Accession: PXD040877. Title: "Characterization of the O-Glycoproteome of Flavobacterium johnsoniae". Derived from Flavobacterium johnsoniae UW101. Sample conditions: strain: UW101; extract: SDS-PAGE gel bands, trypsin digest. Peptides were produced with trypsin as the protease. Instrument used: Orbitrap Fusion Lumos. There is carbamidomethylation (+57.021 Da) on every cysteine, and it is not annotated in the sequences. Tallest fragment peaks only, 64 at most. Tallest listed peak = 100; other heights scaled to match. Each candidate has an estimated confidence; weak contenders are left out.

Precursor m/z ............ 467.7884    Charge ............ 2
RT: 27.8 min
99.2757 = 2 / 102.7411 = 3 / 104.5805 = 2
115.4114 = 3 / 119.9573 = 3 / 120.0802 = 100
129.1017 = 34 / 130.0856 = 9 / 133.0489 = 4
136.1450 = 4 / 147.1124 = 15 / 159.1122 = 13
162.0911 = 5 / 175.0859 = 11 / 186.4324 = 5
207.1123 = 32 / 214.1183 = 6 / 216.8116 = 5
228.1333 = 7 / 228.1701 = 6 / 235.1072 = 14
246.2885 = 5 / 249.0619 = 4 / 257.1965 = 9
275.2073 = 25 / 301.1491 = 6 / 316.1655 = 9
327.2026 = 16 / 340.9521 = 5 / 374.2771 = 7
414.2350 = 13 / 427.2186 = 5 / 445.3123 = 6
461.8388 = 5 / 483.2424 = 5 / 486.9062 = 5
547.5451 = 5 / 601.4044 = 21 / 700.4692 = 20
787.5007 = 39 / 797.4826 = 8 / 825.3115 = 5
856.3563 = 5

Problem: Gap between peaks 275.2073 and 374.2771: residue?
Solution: Measured gap 99.0698 versus residue mass 99.0684: a match to valine (V).

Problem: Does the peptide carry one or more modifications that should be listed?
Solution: No reportable modification.

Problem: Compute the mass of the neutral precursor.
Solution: From (m/z − 1.00728) × 2 we get 933.562 Da.

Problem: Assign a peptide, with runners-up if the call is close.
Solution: FSVNLVKK 99%

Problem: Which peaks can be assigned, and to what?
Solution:
120.0802	imm. F
129.1017	y1-H2O
130.0856	y1-NH3
147.1124	y1
207.1123	a2
214.1183	VN internal
228.1333	NL internal
228.1701	VK internal
235.1072	b2
257.1965	y2-H2O
275.2073	y2
301.1491	SVN internal
316.1655	b3-H2O
327.2026	VNL internal
374.2771	y3
414.2350	SVNL internal
601.4044	y5
700.4692	y6
787.5007	y7

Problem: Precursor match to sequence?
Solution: The m/z should be 467.7897 in theory, so the error is -2.7 ppm.

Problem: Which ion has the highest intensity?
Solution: What appears at m/z 120.0802 is imm. F, namely the immonium ion of phenylalanine.

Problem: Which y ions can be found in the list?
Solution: y1, y2, y3, y5, y6 and y7.

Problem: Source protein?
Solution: Large ribosomal subunit protein bL28 (rpmB, A5F9Z1), residues 29 to 36.